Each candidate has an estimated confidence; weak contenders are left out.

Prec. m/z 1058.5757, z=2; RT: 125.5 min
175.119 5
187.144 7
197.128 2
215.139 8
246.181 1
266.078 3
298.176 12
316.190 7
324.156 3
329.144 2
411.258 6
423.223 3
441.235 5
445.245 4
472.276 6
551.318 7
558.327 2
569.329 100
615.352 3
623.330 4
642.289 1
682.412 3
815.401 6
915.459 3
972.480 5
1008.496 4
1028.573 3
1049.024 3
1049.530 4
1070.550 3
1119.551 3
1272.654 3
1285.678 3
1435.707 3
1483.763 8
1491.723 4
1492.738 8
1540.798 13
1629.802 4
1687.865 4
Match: TLTLFGPTDAAFQAIPPEVK (fairly high, 90%)
Modifications: none | Intensity explained: 71% | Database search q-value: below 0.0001 | Source protein: FAS1 domain-containing protein (NEMVEDRAFT_v1g957, A7SGF8) | Protein's organism: Nematostella vectensis | Stretches of unproven order: T1-L2, G6-T8, D9-A11, F12-A14, P17-E18, V19-K20
Peak labels: 187.144 is a2; 197.128 is b2-H2O; 215.139 is b2; 246.181 is y2; 298.176 is b3-H2O; 316.190 is b3; 324.156 is internal-PPE; 411.258 is b4-H2O; 423.223 is internal-PPEV; 472.276 is y4; 551.318 is y5-H2O; 558.327 is b5-H2O; 569.329 is y5; 615.352 is b6-H2O; 682.412 is y6; 1028.573 is y9; 1070.550 is b11-H2O; 1285.678 is y12; 1540.798 is y15; 1687.865 is y16

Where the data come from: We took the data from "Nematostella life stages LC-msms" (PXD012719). The analysed material came from Nematostella vectensis. The protease here was trypsin. MS/MS on Q Exactive, fragmentation by HCD.